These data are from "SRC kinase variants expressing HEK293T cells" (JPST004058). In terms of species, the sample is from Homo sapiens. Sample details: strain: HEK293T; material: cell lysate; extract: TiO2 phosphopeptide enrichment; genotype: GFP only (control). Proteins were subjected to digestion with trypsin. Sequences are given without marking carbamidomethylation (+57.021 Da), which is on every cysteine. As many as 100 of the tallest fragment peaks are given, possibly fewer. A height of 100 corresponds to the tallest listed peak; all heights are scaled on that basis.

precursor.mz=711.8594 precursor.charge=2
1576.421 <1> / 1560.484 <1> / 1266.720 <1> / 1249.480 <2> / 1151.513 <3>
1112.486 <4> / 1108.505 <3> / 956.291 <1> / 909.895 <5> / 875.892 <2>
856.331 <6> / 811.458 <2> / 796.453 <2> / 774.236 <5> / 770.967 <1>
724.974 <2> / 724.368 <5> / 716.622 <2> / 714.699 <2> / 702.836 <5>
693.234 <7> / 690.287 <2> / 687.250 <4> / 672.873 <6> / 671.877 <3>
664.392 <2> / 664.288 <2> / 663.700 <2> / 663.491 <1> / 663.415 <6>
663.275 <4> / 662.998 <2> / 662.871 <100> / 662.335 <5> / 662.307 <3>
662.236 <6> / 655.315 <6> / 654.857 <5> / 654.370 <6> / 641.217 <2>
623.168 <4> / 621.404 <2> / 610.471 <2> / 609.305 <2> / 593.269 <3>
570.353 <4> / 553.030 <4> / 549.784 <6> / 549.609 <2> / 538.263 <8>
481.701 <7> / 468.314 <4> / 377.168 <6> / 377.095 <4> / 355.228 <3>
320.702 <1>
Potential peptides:
1. LLQLVEDRGS(ph)GR - 99%
Modified residues: phosphorylation on S10
Elemental formula: C56H100N19O22P
Calculated mass: 1421.7028 Da
Precursor mass error: +1.0 ppm
Bond coverage: 5 of 11
Protein match: Probable ATP-dependent RNA helicase DDX5 (DDX5, P17844)
Taxon: Homo sapiens
Observed mass: 1421.704 Da
Stretches of unproven order: L2-Q3, E6-D7, R8-R12
Peak assignments: b3 at 355.23, b4 at 468.31, y10-H3PO4++ at 549.78, y11++ at 655.32, prec-H3PO4++ at 662.87, b7 at 811.46, y7 at 856.33